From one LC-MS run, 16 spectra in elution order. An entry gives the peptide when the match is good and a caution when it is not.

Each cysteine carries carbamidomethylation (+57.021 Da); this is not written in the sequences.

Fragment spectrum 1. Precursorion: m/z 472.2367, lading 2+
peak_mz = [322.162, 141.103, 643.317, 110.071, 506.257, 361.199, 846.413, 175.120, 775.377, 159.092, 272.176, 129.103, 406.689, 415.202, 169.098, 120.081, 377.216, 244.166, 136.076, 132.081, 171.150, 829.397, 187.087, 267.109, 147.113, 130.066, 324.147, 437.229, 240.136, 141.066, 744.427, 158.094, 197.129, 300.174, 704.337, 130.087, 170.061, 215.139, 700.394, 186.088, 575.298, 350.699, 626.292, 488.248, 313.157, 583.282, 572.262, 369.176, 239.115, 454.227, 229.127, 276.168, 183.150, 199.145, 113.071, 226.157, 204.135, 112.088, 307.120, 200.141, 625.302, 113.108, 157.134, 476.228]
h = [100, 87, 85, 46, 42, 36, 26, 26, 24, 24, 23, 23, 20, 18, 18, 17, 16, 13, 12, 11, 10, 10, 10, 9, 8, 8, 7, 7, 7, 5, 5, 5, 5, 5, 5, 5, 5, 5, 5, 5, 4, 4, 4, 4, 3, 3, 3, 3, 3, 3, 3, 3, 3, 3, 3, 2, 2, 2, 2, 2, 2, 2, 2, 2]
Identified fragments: y1 (175.120), y2 (361.199), y3 (476.228), y4 (575.298), y5 (704.337), y6 (775.377), y7 (846.413), b2 (169.098), b3 (240.136), b4 (369.176), b6 (583.282), y1-NH3 (158.094), y7-NH3 (829.397), y7-NH3²⁺ (415.202), a2 (141.103), immonium R-NH3 (112.088), immonium W (159.092)
Sequence: PAAEVDWR, 99%

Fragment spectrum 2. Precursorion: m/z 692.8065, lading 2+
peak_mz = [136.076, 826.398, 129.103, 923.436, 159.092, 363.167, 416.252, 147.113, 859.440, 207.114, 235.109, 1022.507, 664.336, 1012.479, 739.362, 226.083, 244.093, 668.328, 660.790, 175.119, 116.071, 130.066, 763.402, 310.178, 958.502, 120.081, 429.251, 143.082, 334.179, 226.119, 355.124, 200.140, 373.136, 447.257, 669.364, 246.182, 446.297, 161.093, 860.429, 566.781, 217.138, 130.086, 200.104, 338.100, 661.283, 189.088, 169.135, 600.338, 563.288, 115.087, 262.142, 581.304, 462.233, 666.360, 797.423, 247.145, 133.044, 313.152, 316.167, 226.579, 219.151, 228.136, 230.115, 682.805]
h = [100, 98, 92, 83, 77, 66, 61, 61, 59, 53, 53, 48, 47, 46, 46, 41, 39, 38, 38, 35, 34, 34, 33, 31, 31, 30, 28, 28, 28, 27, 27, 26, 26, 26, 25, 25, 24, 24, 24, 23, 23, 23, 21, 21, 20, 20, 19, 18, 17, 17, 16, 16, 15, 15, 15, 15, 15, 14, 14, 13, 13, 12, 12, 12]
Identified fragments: y1 (147.113), y2 (310.178), y6 (668.328), y7 (739.362), y8 (826.398), y9 (1012.479), b2 (244.093), b3 (373.136), y1-H2O (129.103), y1-NH3 (130.086), y5-H2O (563.288), b2-H2O (226.083), b3-H2O (355.124), immonium Y (136.076), immonium W (159.092)
Sequence: ENEWSASGDVYK, 99%

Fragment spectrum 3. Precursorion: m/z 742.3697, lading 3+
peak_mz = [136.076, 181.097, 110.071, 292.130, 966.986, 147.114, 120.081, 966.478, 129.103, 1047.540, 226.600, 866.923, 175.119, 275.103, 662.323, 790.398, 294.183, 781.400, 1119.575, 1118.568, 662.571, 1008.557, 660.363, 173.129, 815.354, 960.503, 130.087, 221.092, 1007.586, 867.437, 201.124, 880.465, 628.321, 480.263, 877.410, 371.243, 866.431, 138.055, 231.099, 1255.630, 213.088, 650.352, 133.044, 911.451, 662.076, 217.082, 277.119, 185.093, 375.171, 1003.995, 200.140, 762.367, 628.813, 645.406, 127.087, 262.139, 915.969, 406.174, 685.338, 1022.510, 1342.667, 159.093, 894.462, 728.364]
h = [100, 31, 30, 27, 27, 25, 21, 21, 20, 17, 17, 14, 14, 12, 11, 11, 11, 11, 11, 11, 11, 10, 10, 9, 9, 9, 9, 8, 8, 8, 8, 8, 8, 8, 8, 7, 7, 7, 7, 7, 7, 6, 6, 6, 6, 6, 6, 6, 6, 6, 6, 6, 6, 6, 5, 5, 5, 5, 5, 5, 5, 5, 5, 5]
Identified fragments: y1 (175.119), y3 (371.243), y7 (790.398), y9 (960.503), y10 (1047.540), y11 (1118.568), y12 (1255.630), y12²⁺ (628.321), y13 (1342.667), y14²⁺ (728.364), y16²⁺ (866.431), y17²⁺ (915.969), y18²⁺ (966.478), b2 (292.130), b2-NH3 (275.103), b3-H2O (375.171), int(TV-CO) (173.129), int(TV) (201.124), int(FE) (277.119), immonium H (110.071), immonium F (120.081), immonium C(cam) (133.044), immonium Y (136.076), y18²⁺ M+1 (966.986), y11 M+1 (1119.575)
Sequence: YQTVFELSHASGICTGTPVR at M+2, 99%

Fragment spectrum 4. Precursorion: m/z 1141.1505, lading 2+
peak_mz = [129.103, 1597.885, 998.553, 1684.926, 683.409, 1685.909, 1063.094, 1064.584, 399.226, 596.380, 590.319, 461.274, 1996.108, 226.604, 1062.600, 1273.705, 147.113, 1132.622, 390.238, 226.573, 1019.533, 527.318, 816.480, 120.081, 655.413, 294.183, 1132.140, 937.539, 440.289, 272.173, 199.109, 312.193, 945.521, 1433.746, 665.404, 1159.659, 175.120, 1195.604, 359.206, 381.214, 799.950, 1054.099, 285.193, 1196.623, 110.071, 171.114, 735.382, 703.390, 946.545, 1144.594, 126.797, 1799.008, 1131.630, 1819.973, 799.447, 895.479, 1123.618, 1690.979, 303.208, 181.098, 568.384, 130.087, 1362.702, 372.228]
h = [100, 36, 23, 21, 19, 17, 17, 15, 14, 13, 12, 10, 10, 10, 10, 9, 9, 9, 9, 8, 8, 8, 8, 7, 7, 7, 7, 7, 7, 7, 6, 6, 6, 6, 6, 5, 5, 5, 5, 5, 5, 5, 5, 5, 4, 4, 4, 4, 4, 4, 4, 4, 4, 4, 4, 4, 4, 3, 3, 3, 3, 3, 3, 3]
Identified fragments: y1 (147.113), y3 (303.208), y4 (390.238), y5 (461.274), y6 (590.319), y7 (703.390), y8 (816.480), y9 (945.521), y11 (1159.659), y12 (1273.705), y15 (1597.885), y15²⁺ (799.447), y16 (1684.926), y19 (1996.108), y19²⁺ (998.553), y20²⁺ (1062.600), b3 (285.193), b6 (596.380), b7 (683.409), b16 (1690.979), y1-NH3 (130.087), y4-H2O (372.228), y20-NH3²⁺ (1054.099), b7-H2O (665.404), a2 (129.103), a6 (568.384), a7 (655.413), p-H2O²⁺ (1131.630), p-NH3²⁺ (1132.140), int(PT-CO) (171.114), int(PT-H2O) (181.098), int(PT) (199.109), int(PTL-H2O) (294.183), int(PTL) (312.193), int(PTLS) (399.226), int(KPTL) (440.289), y15²⁺ M+1 (799.950), y20²⁺ M+1 (1063.094)
Sequence: GVKPTLSPNLNTLELIEASGVK at M+1, 99%

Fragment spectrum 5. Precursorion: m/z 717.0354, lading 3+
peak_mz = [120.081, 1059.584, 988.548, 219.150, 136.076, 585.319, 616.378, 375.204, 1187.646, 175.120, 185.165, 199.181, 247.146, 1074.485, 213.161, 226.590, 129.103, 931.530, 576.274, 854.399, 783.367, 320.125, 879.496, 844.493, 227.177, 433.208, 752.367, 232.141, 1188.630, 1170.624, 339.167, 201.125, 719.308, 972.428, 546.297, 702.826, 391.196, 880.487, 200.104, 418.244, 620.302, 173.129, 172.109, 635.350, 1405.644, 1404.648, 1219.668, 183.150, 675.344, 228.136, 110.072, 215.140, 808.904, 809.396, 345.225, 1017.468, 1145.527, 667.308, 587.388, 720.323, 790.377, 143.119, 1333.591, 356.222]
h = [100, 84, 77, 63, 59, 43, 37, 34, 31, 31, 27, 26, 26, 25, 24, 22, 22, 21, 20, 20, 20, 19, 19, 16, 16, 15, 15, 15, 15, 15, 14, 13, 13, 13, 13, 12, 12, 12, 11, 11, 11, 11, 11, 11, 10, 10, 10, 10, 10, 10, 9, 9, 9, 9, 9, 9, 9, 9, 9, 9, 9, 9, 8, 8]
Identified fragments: y1 (175.120), y3 (418.244), y5 (620.302), y6 (783.367), y7 (854.399), y8 (1017.468), y9 (1074.485), y10 (1145.527), y12²⁺ (667.308), y13 (1404.648), y13²⁺ (702.826), y14²⁺ (752.367), y15²⁺ (808.904), immonium F (120.081), immonium Y (136.076), y13 M+1 (1405.644)
Sequence: VNGFLLVASTAGYAYSDKDR at M+2, 65%; alternatively VN(deam)GFLLVASTAGYAYSDKDR at M+1, 35%

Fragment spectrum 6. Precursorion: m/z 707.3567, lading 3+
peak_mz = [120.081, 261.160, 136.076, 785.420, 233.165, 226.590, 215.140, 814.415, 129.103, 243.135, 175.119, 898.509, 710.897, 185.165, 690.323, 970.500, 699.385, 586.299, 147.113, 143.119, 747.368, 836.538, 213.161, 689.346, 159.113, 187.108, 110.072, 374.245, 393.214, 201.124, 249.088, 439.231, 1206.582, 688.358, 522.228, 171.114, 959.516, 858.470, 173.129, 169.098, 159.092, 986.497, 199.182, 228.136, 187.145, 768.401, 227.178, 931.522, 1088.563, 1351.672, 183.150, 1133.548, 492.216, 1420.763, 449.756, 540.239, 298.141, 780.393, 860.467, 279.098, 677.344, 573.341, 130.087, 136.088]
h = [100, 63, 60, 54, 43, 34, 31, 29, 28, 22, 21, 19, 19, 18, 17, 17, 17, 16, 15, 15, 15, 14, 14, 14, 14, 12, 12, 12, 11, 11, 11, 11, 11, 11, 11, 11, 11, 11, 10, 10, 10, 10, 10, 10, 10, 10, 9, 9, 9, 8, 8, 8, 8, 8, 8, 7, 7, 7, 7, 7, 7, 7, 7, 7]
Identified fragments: y1 (175.119), y3 (439.231), y4 (586.299), y5 (699.385), y6 (814.415), y8 (970.500), y11 (1351.672), b2 (243.135), b9 (986.497), b11 (1206.582), a2 (215.140), immonium H (110.072), immonium F (120.081), immonium Y (136.076)
Sequence: LESTTHVFAYGVDLFYTR at M+1, 99%

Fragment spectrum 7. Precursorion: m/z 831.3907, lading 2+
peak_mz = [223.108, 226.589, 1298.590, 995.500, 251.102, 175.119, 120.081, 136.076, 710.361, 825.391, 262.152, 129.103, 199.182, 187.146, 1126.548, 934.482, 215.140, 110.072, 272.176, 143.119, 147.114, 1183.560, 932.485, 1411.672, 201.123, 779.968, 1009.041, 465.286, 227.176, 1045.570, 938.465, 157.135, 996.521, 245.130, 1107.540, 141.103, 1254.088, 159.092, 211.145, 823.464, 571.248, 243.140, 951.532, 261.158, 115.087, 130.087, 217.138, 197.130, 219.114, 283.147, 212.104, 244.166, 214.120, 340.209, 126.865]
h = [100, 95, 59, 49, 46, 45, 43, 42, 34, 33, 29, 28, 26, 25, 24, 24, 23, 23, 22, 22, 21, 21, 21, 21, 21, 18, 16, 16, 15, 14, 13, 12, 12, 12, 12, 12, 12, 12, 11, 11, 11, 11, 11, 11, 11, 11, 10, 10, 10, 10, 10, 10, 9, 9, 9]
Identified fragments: y1 (175.119), y5 (710.361), y6 (825.391), y7 (938.465), y8 (995.500), y9 (1126.548), y10 (1183.560), y11 (1298.590), y12 (1411.672), b2 (251.102), a2 (223.108), immonium Y (136.076), immonium W (159.092)
Sequence: SYLN(deam)GMGIDWSYVR, 90%

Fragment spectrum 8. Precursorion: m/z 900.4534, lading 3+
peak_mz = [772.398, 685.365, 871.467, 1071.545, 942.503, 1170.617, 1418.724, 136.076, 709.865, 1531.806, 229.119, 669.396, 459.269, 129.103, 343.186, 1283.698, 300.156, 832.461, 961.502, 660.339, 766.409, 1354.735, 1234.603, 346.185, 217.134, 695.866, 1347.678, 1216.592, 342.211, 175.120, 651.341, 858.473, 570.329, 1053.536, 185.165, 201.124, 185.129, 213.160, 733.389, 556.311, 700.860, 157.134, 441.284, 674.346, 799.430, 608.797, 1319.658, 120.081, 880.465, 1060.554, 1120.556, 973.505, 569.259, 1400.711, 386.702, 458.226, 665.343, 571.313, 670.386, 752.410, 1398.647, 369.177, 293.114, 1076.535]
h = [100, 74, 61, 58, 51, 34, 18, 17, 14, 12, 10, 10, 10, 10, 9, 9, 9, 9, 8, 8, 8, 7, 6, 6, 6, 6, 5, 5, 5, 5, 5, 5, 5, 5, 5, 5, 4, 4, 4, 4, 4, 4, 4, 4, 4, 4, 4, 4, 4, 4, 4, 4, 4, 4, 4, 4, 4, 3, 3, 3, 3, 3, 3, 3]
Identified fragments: y8 (858.473), y9 (973.505), y10 (1120.556), y12 (1398.647), b10 (1060.554), b12²⁺ (651.341), y1-H2O (129.103), y2-NH3 (201.124), y5-NH3 (556.311), b9-NH3 (880.465), b12-H2O (1283.698), a2 (217.134), immonium F (120.081), immonium Y (136.076)
Sequence: PFGLGKPAEYLQYDFDGLDQNLAK, 60%

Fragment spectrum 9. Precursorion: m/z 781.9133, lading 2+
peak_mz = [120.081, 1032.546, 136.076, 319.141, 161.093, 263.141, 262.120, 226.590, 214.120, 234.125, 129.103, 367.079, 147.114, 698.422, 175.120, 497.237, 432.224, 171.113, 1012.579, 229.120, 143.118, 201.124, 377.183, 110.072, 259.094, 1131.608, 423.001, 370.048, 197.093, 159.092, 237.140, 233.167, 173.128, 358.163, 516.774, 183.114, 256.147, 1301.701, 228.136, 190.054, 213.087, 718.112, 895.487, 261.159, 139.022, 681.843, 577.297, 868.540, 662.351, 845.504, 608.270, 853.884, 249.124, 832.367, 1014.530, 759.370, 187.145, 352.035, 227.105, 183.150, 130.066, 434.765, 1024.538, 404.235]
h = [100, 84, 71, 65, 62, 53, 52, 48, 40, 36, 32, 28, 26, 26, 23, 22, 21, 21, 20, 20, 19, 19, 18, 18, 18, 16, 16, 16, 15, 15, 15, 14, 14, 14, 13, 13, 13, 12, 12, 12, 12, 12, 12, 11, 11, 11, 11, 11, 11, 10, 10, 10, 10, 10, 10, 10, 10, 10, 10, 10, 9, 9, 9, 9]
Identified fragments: y1 (147.114), y5 (608.270), y9 (1032.546), y9²⁺ (516.774), y10 (1131.608), y12 (1301.701), b2 (262.120), b3 (319.141), b4 (432.224), y1-H2O (129.103), y9-H2O (1014.530), a2 (234.125), immonium F (120.081)
Sequence: NFGLVPLLTMN(deam)NTK, 40%; alternatively NFGLVPLLTMNN(deam)TK, 20%

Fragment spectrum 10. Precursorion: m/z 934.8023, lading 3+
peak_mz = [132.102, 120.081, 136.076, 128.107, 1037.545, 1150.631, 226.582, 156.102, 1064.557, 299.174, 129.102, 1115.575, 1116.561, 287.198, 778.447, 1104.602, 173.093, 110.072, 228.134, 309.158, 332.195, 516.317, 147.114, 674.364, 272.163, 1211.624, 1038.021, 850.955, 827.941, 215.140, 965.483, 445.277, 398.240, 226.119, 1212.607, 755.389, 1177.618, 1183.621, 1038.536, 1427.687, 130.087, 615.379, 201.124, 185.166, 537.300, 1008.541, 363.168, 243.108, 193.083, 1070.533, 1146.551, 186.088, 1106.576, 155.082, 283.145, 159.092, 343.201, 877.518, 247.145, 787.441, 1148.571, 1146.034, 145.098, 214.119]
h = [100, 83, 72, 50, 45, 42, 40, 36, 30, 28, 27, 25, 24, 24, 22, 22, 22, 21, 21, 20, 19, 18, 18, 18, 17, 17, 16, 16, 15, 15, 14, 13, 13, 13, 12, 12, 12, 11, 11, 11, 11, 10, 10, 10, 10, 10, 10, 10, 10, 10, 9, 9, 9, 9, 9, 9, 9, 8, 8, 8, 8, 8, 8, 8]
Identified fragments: y1 (147.114), y4 (537.300), y5 (674.364), y6 (787.441), y9 (1177.618), y11 (1427.687), y18²⁺ (1146.034), b2 (228.134), b3 (299.174), b4 (398.240), b9 (965.483), b10 (1064.557), b11 (1211.624), y1-H2O (129.102), y1-NH3 (130.087), immonium H (110.072), immonium F (120.081), immonium Y (136.076)
Sequence: INAVIHEMGVFYSYNEFIHNLYK at M+1, 99%

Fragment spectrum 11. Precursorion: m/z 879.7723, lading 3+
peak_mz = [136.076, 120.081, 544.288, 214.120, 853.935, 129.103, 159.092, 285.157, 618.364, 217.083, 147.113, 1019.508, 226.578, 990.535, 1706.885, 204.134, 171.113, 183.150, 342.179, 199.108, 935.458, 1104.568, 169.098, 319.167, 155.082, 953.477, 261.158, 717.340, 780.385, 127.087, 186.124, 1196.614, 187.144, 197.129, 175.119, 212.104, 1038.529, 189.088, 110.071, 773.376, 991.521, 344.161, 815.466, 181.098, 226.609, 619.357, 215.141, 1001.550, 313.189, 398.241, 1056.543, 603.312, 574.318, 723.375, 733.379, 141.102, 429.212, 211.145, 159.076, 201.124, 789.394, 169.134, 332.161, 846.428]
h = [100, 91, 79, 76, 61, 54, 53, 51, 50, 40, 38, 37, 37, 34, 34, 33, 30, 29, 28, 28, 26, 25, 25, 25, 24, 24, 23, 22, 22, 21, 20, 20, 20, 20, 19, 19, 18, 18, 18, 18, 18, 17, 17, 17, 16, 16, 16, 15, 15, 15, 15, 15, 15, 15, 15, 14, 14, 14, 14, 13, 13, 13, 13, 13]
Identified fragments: y1 (147.113), y6 (723.375), y7 (780.385), y9 (990.535), y10 (1104.568), y16 (1706.885), y16²⁺ (853.935), y17²⁺ (935.458), y19²⁺ (1019.508), y25³⁺ (846.428), b2 (214.120), b3 (285.157), b4 (342.179), b5 (429.212), y1-H2O (129.103), a2 (186.124), int(PGG) (212.104), int(PAY) (332.161), immonium F (120.081), immonium Y (136.076)
Sequence: (carb)-GLAGSGNPAYPGGPFFNPLGFGKDEK, 40%

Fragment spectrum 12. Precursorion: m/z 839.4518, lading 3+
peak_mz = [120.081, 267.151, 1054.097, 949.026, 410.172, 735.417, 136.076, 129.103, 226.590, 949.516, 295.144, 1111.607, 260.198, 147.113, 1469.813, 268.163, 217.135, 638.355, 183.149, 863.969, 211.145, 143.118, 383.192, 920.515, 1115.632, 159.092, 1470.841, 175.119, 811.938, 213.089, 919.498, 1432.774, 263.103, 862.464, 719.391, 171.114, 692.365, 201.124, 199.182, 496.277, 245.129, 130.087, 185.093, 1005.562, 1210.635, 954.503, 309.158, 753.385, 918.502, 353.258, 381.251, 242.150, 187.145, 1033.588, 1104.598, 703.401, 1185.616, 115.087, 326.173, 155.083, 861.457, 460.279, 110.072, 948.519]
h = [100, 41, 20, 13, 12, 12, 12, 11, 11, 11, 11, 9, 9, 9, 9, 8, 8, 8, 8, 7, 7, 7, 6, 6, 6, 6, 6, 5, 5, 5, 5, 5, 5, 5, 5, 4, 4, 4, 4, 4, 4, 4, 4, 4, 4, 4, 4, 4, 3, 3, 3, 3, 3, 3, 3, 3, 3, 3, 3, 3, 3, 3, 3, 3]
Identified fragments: y1 (147.113), y2 (260.198), y4 (460.279), y10 (1115.632), y13 (1469.813), y13²⁺ (735.417), y16²⁺ (863.969), y17²⁺ (920.515), y18²⁺ (949.026), y19²⁺ (1005.562), y20²⁺ (1054.097), y21²⁺ (1111.607), b2 (295.144), b3 (410.172), b8 (861.457), b22²⁺ (1185.616), y1-H2O (129.103), y1-NH3 (130.087), a2 (267.151), int(LG-CO) (143.118), int(LG) (171.114), int(PL-CO) (183.149), int(DP-CO) (185.093), int(PL) (211.145), int(DP) (213.089), int(LQ) (242.150), int(FD) (263.103), int(DPL) (326.173), int(PLGL) (381.251), int(DPLG) (383.192), immonium F (120.081)
Sequence: FFDPLGLAADPEKTAQ(deam)LQLAEIK, 55%; alternatively FFDPLGLAADPEKTAQLQ(deam)LAEIK, 40%

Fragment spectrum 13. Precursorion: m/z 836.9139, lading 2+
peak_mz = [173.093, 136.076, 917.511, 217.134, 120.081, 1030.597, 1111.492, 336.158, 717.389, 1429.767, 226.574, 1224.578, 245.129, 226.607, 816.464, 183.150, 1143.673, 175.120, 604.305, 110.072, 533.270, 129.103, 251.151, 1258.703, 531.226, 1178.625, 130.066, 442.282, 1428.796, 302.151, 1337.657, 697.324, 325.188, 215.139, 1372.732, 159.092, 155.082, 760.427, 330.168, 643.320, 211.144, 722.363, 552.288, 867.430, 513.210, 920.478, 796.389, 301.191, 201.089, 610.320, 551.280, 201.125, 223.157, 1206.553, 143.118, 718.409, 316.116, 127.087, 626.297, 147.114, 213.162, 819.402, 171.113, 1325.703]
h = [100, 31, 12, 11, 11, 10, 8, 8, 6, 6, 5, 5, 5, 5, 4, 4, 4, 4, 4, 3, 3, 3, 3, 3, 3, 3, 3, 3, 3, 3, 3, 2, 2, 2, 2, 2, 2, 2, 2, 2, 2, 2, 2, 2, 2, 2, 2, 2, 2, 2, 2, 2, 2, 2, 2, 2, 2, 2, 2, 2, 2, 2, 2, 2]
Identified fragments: y2 (173.093), y3 (336.158), b2 (171.113), b7 (610.320), b9 (796.389), b10 (867.430), b12 (1111.492), b13 (1224.578), b14 (1337.657), y2-H2O (155.082), b13-H2O (1206.553), a2 (143.118), int(PL-CO) (183.150), int(EA) (201.089), int(PL) (211.144), int(AED) (316.116), int(GPLG) (325.188), immonium Y (136.076)
Sequence: VAGDGPLGEAEDLLYPG, 99%

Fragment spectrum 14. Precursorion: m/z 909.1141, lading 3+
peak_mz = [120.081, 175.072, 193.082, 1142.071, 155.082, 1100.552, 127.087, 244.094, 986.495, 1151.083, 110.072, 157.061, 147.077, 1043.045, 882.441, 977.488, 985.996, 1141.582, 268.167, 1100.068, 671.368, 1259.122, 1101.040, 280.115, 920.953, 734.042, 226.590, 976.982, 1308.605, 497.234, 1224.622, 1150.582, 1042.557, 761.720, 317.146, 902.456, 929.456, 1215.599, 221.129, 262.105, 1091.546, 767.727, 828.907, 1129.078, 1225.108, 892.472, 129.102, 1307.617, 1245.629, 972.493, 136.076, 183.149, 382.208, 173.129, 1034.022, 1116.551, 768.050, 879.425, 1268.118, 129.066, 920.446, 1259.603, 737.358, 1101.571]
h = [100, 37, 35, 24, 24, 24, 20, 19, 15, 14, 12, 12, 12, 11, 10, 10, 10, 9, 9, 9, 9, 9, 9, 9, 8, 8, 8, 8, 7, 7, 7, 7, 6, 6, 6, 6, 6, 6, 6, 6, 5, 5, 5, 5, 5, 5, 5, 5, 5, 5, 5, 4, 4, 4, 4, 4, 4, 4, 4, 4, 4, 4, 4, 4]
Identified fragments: y2 (193.082), y3 (280.115), y18²⁺ (986.495), b2 (155.082), b3 (268.167), b4 (382.208), b5 (497.234), b12 (1307.617), y2-H2O (175.072), y3-H2O (262.105), y18-H2O²⁺ (977.488), b17-NH3²⁺ (920.446), b18-NH3²⁺ (976.982), a2 (127.087), immonium H (110.072), immonium F (120.081), b17-NH3²⁺ M+1 (920.953)
Sequence: GPLNN(deam)WATHLSDPLHTTIIDTFSSS, 75%; alternatively GPLN(deam)NWATHLSDPLHTTIIDTFSSS, 10%

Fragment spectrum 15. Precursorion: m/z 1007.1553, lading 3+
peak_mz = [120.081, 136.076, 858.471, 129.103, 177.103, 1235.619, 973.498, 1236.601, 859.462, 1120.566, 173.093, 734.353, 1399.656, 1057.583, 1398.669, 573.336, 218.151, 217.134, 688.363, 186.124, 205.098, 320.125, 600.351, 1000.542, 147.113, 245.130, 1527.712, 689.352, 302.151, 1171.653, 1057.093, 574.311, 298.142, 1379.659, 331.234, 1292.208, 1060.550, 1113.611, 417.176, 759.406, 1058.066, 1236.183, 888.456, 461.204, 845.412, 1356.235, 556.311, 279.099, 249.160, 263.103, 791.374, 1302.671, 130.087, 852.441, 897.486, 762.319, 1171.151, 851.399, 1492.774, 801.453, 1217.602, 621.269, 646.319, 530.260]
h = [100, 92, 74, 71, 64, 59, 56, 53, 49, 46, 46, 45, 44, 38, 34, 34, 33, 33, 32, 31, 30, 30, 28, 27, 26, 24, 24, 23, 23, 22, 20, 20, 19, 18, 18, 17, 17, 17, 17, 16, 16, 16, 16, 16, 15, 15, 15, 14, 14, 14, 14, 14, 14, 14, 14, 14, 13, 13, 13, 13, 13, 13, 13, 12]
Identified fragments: y1 (147.113), y2 (218.151), y3 (331.234), y5 (573.336), y6 (688.363), y7 (801.453), y8 (858.471), y9 (973.498), y10 (1120.566), y12 (1398.669), y13 (1527.712), b2 (205.098), b3 (320.125), b4 (417.176), b6 (621.269), b7 (734.353), b8 (791.374), b13 (1379.659), b14 (1492.774), y1-H2O (129.103), y1-NH3 (130.087), y5-NH3 (556.311), y11-H2O (1217.602), y25-NH3²⁺ (1399.656), a2 (177.103), int(GK) (186.124), int(PF-CO) (217.134), int(PF) (245.130), int(FD) (263.103), int(YD) (279.099), int(PAE) (298.142), int(PFG) (302.151), int(PAEY) (461.204), int(PFGLGK) (600.351), immonium F (120.081), immonium Y (136.076)
Sequence: GFDPFGLGKPAEYLQ(deam)YDFDGLDQNLAK, 65%; alternatively GFDPFGLGKPAEYLQYDFDGLDQNLAK at M+1, 30%

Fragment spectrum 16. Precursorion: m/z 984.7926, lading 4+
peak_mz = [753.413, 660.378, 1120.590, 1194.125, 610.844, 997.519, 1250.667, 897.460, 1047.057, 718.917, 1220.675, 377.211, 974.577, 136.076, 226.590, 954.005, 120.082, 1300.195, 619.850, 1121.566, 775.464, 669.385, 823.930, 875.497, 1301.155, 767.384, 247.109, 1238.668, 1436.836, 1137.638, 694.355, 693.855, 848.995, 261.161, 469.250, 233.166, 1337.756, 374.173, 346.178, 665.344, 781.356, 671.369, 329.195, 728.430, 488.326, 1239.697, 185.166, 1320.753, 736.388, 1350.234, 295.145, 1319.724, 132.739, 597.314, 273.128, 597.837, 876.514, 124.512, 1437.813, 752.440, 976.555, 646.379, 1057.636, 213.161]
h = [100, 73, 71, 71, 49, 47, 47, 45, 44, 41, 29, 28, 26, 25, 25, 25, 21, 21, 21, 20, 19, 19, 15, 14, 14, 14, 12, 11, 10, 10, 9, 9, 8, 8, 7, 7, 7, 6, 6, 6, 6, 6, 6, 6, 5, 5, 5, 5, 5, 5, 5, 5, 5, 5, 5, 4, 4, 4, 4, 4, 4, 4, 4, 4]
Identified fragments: -
Sequence: unassigned

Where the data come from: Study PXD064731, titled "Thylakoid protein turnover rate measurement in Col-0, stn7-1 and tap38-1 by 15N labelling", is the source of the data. The sample under study is from Arabidopsis thaliana. Thylakoid proteins reduced (TCEP), alkylated (iodoacetamide), trypsin in-solution digest, C18 desalting; nano-LC (Ultimate 3000, PepMap C18) on Orbitrap Exploris 240 with a long acetonitrile gradient; 15N metabolic labelling for turnover. Digestion protease: trypsin. Spectra were acquired by HCD fragmentation; the instrument was Orbitrap Exploris 240.